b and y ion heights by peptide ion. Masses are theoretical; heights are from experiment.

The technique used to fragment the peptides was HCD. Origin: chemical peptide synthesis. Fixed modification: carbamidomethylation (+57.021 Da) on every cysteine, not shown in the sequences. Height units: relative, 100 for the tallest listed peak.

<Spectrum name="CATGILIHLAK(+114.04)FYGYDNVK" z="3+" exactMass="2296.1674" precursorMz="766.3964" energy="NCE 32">
<mzs>147.113 232.075 246.181 333.123 360.224 390.144 475.251 503.228 624.306 638.314 695.336 729.396 784.896 841.438 858.399 866.455 897.981 954.523 983.033 1005.468 1026.504 1033.557 1050.576 1069.076 1247.605 1318.643 1431.727 1568.786</mzs>
<intensities>36 78 7 54 23 10 26 12 12 20 60 12 67 13 67 15 38 14 47 56 39 100 22 15 26 53 36 35</intensities>
<ion>"y(1)" "b(2)" "y(2)" "b(3)" "y(3)" "b(4)" "y(4)" "b(5)" "y(9)++" "y(5)" "y(6)" "b(7)" "y(12)++" "y(13)++" "y(7)" "b(8)" "y(14)++" "y(15)++" "y(16)++" "y(8)" "b(17)++" "y(17)++" "b(10)" "y(18)++" "y(9)" "y(10)" "y(11)" "y(12)"</ion>
</Spectrum>

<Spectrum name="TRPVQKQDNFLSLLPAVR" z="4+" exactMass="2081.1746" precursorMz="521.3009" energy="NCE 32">
<mzs>175.119 221.642 258.156 274.187 278.184 345.224 442.277 454.277 472.253 477.262 534.283 555.361 582.336 607.817 664.359 707.875 710.431 750.930 755.477 764.418</mzs>
<intensities>9 22 13 2 2 7 100 6 4 1 10 11 10 11 4 10 1 4 12 8</intensities>
<ion>"y(1)" "y(4)++" "b(2)" "y(2)" "y(5)++" "y(3)" "y(4)" "b(4)" "b(12)+++" "b(8)++" "b(9)++" "y(5)" "b(5)" "b(10)++" "b(11)++" "b(12)++" "b(6)" "y(13)++" "y(7)" "b(13)++"</ion>
</Spectrum>

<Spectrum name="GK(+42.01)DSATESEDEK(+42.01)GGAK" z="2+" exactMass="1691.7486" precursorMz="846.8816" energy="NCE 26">
<mzs>147.113 218.150 228.134 275.171 332.193 343.161 430.193 501.230 502.298 602.278 631.341 731.321 746.368 818.353 875.411 962.443 1091.485 1192.533 1263.570 1350.602 1465.629</mzs>
<intensities>4 3 61 5 31 44 13 23 12 15 8 11 19 11 24 89 59 100 33 49 58</intensities>
<ion>"y(1)" "y(2)" "b(2)" "y(3)" "y(4)" "b(3)" "b(4)" "b(5)" "y(5)" "b(6)" "y(6)" "b(7)" "y(7)" "b(8)" "y(8)" "y(9)" "y(10)" "y(11)" "y(12)" "y(13)" "y(14)"</ion>
</Spectrum>

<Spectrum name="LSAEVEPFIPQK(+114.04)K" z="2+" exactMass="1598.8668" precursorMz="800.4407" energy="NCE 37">
<mzs>147.113 201.123 272.160 389.251 401.203 500.271 517.309 600.343 614.362 727.446 874.515 971.567 1100.610 1199.678</mzs>
<intensities>3 9 4 26 9 5 3 2 100 9 2 21 3 1</intensities>
<ion>"y(1)" "b(2)" "b(3)" "y(2)" "b(4)" "b(5)" "y(3)" "y(9)++" "y(4)" "y(5)" "y(6)" "y(7)" "y(8)" "y(9)"</ion>
</Spectrum>

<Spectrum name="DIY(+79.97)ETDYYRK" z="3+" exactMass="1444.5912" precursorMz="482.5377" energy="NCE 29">
<mzs>147.113 229.118 303.214 315.174 372.687 423.211 466.277 472.148 487.733 609.247 629.341 744.367 845.415</mzs>
<intensities>24 14 19 37 10 35 52 13 19 100 51 32 42</intensities>
<ion>"y(1)" "b(2)" "y(2)" "y(4)++" "y(5)++" "y(6)++" "y(3)" "b(3)" "y(7)++" "y(8)++" "y(4)" "y(5)" "y(6)"</ion>
</Spectrum>

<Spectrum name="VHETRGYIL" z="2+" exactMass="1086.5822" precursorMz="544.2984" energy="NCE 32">
<mzs>132.102 237.135 245.186 340.677 366.177 422.209 478.751 494.764 621.372 680.347 722.420 843.411 851.462 956.495 988.521</mzs>
<intensities>7 41 4 2 7 20 9 97 2 1 26 18 100 5 9</intensities>
<ion>"y(1)" "b(2)" "y(2)" "b(6)++" "b(3)" "b(7)++" "b(8)++" "y(8)++" "y(5)" "b(6)" "y(6)" "b(7)" "y(7)" "b(8)" "y(8)"</ion>
</Spectrum>

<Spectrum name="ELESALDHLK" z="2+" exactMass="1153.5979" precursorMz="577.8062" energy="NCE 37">
<mzs>147.113 243.134 260.197 313.187 348.706 372.177 392.222 397.256 512.283 513.285 625.367 696.404 783.436 912.479 1025.563</mzs>
<intensities>43 53 30 5 4 5 7 80 48 10 54 47 100 65 4</intensities>
<ion>"y(1)" "b(2)" "y(2)" "y(5)++" "y(6)++" "b(3)" "y(7)++" "y(3)" "y(4)" "y(9)++" "y(5)" "y(6)" "y(7)" "y(8)" "y(9)"</ion>
</Spectrum>